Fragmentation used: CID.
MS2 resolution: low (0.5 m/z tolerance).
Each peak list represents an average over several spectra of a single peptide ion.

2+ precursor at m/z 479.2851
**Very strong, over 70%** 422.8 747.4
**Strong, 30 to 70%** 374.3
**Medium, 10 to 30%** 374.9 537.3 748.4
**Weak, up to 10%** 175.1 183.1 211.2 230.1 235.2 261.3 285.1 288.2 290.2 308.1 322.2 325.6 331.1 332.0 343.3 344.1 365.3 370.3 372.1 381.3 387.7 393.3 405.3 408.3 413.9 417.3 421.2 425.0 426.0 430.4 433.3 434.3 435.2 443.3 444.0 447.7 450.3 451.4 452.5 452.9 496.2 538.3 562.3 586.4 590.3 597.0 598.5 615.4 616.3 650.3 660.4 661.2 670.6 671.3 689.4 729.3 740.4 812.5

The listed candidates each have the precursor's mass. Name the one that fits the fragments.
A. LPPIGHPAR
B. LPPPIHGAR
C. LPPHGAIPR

Final answer: A, LPPIGHPAR.

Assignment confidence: 0.99
Matched peaks: 175.1 y1, 343.3 y3, 537.3 y5, 650.3 y6, 747.4 y7, 374.3 y7++, 422.8 y8++, 211.2 b2, 421.2 b4, 615.4 b6, 290.2 b3-H2O, 183.1 a2, 393.3 a4, 450.3 a5, 538.3 y5 13C, 616.3 b6 13C, 748.4 y7 13C